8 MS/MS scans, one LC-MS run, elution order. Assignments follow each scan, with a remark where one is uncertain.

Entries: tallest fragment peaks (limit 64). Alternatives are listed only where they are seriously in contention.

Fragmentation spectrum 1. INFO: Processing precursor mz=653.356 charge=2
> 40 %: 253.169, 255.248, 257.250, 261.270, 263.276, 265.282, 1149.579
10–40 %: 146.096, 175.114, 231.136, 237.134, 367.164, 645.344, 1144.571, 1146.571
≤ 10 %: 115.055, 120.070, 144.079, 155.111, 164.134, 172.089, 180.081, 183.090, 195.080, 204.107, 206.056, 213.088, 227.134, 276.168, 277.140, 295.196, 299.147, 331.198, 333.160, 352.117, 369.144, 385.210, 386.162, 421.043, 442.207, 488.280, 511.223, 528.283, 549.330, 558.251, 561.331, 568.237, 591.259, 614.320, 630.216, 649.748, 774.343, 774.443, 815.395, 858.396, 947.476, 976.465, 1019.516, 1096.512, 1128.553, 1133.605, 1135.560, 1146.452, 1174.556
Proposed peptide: (tmtpro)-QQQEEALR
Estimated probability: 0.35
Alternative assignments: another sequence or form [0.65]
Ions assigned:
- y4, 488.280
- b2, 561.331
- b5, 947.476

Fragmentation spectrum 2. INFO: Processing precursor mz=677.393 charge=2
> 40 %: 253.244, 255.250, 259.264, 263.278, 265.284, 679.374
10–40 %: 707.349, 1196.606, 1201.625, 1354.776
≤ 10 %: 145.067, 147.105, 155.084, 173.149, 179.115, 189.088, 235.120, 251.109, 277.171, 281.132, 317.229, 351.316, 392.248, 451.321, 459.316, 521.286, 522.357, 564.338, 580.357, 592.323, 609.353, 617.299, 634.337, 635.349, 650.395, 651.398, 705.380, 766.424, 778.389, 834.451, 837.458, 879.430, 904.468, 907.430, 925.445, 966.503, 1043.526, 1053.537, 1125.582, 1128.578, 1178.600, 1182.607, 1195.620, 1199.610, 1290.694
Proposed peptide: no confident match

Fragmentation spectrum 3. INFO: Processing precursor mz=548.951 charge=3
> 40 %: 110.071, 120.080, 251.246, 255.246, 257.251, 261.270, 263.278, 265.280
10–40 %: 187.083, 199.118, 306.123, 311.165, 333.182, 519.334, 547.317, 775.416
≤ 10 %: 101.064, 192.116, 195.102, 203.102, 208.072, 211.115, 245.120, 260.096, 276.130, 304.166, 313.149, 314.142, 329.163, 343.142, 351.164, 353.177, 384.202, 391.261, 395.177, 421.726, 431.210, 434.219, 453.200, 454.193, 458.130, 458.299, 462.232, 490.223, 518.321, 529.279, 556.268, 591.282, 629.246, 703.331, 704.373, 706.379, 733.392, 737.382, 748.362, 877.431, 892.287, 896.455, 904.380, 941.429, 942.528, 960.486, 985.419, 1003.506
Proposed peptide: not identified

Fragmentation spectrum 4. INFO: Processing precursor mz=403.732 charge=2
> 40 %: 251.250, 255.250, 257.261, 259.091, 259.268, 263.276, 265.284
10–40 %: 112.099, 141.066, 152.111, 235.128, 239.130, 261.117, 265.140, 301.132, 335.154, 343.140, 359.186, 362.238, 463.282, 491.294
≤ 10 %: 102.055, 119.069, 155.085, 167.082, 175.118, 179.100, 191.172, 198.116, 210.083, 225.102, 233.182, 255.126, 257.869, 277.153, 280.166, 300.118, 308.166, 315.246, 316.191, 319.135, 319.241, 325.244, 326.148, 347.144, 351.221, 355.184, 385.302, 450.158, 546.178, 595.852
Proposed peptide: no peptide assigned

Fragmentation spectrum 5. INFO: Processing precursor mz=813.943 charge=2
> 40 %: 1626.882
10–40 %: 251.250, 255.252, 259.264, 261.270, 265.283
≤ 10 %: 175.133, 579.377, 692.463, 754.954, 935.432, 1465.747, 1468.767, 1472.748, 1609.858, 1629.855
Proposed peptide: unidentified

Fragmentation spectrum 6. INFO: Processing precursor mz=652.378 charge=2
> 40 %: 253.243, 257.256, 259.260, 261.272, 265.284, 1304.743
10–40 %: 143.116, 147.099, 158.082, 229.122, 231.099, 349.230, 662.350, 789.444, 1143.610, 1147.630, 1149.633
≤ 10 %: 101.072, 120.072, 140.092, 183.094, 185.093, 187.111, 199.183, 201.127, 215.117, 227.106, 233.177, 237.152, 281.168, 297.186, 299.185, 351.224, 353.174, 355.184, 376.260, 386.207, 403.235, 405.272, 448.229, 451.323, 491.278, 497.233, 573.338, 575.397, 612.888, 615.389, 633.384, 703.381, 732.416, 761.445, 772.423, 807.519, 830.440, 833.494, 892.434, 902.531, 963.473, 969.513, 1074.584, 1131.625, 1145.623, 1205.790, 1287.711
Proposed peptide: none found

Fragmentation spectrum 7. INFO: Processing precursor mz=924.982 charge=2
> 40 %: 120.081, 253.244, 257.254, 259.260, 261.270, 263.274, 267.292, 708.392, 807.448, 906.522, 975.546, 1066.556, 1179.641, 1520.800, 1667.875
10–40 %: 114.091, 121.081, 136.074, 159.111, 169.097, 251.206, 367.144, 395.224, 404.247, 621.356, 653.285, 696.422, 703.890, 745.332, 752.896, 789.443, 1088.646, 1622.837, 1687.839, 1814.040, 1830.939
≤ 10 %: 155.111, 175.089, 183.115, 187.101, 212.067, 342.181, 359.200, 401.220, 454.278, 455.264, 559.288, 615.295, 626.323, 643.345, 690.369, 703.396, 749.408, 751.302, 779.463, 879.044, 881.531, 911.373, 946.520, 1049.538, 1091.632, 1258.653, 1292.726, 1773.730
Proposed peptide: not identified

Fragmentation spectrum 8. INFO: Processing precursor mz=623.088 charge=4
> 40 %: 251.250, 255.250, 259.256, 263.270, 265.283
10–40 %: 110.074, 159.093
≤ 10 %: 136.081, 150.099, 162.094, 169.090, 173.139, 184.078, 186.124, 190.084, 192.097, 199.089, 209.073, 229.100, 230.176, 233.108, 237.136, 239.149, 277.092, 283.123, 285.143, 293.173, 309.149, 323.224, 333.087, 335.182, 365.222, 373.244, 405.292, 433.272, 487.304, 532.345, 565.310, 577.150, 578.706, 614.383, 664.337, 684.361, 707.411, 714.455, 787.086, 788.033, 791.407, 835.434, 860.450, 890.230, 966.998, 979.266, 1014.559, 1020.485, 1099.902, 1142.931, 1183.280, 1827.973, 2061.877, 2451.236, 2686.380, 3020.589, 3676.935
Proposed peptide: no reliable match

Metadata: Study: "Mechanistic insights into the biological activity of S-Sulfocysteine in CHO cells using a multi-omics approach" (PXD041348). The sample was taken from Cricetulus griseus. The sample: run type: fraction series; strain: CHO-K1 GS; material: cells; extract: tryptic peptides, high pH reversed-phase fraction; fraction: fraction 1. Digestion enzyme: trypsin. The measurements were made on timsTOF Pro.